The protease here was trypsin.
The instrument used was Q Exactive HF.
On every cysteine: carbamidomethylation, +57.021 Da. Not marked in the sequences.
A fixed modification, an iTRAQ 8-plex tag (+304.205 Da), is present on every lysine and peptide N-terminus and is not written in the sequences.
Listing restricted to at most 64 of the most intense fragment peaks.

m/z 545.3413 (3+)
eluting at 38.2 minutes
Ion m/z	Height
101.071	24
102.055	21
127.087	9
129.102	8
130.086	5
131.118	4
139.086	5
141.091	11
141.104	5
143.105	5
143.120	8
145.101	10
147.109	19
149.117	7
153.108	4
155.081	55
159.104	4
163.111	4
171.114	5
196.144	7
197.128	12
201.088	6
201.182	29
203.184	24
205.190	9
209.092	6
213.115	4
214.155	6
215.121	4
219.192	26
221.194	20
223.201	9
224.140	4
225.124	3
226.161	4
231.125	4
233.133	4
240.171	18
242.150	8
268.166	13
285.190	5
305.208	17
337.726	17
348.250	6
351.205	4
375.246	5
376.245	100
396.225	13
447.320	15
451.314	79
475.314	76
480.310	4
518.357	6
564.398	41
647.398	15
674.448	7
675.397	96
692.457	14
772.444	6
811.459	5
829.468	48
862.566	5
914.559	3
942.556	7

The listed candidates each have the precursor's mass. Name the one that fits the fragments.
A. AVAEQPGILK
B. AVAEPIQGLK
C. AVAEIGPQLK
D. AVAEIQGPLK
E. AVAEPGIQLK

E
The number of matched b and y ions is 7 for A, 10 for B, 9 for C, 7 for D and 12 for E.

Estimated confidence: 99%
Peak annotations:
* 101.071 = Q immonium
* 102.055 = E immonium
* 127.087 = int PG-CO
* 155.081 = int PG
* 214.155 = int IQ-CO
* 226.161 = y1²⁺
* 242.150 = int IQ
* 268.166 = int PGI
* 305.208 = cleaved tag
* 348.250 = a1
* 376.245 = b1
* 447.320 = a2
* 451.314 = y1
* 475.314 = b2
* 480.310 = y6²⁺
* 518.357 = a3
* 564.398 = y2
* 647.398 = a4
* 674.448 = y3-H2O
* 675.397 = b4
* 692.457 = y3
* 772.444 = b5
* 811.459 = b6-H2O
* 829.468 = b6
* 862.566 = y5
* 914.559 = a7
* 942.556 = b7